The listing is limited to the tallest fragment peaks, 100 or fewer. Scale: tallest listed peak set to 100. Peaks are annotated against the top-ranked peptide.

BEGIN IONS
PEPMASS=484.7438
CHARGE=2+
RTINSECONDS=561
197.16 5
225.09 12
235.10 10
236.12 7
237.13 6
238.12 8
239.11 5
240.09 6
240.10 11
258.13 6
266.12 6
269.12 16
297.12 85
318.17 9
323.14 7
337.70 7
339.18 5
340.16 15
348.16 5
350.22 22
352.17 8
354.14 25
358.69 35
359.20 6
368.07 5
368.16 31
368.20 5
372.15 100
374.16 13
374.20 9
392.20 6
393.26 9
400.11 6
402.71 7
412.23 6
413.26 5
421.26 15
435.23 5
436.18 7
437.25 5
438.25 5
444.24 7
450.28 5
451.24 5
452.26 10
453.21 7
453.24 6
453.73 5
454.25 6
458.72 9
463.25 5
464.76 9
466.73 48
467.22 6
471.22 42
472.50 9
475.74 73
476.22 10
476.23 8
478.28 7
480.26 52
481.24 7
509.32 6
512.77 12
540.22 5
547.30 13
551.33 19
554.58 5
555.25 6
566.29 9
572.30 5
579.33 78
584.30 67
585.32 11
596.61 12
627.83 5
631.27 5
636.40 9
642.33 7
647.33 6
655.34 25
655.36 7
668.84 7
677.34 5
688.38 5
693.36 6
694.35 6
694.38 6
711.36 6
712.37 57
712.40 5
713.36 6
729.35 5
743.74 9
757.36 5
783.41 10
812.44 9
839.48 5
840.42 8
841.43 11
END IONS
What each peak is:
235.10,y2+
372.15,y3+
471.22,y4+
584.30,y5+
655.34,y6+
712.37,y7+
783.41,y8+
392.20,y8++
840.42,y9+
354.14,y3-H2O+
453.21,y4-H2O+
566.29,y5-H2O+
694.35,y7-H2O+
239.11,b3-H2O+
240.10,b3-NH3+
297.12,b4-NH3+
368.16,b5-NH3+
480.26,b6-H2O+
481.24,b6-NH3+
579.33,b7-H2O+
358.69,b8-H2O++
402.71,b9-NH3++
475.74,precursor-H2O++
476.23,precursor-NH3++
237.13,int VH
350.22,int LVH
421.26,int ALVH
437.25,int LVHS
Interpretation: QGAGALVHSE, probability 0.99
Molecular formula: C40H65N13O15
Theoretical neutral mass: 967.4723 Da
Mass error: +0.8 ppm
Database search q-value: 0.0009
Protein: Cysteine and glycine-rich protein 1 (Csrp1, P97315)
Protein's organism: Mus musculus
Precursor neutral mass: 967.473 Da
Order taken from the database: S9-E10

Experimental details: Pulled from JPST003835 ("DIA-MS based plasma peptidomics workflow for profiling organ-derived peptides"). Derived from Mus musculus. Recorded for this sample: material: kidney; extract: endogenous peptide extract. Protease treatment was omitted before the peptides were measured. Measured on timsTOF HT.